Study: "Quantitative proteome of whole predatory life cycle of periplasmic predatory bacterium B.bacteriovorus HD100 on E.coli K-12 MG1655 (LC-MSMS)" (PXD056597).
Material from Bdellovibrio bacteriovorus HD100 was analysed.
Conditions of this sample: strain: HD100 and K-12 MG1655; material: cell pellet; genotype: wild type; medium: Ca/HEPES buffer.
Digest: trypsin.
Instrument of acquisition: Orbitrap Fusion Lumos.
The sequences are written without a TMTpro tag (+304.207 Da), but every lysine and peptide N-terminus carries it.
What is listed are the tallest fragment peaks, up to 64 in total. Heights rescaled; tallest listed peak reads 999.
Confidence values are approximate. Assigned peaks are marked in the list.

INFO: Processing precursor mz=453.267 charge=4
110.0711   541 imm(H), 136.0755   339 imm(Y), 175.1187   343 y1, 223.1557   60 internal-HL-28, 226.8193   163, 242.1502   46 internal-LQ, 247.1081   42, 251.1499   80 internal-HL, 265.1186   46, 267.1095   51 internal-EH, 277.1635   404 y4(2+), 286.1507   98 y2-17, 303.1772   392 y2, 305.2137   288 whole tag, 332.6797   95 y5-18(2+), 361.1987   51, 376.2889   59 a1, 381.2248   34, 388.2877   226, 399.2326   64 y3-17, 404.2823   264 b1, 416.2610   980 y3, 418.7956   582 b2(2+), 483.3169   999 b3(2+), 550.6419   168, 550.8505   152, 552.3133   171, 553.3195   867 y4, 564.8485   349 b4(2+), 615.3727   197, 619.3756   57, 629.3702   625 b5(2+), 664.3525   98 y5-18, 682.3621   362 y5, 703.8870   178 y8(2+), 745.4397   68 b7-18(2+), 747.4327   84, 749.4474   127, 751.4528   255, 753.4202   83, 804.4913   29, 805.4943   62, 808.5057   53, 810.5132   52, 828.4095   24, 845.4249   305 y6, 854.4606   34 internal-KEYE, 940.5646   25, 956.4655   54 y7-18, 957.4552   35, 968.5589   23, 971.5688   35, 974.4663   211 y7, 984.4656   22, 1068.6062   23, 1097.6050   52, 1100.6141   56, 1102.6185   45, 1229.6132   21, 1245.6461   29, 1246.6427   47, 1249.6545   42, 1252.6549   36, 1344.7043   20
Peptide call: VKEYEHLQR 99%
Molecular formula: C69[13C]14H134N18[15N]4O22; Calculated mass: 1809.0394 Da; Backbone bonds with an ion: 8 of 8; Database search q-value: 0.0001; From protein: Large ribosomal subunit protein bL9 (rplI, Q6MRP1); Species: Bdellovibrio bacteriovorus; Neutral mass: 1809.039 Da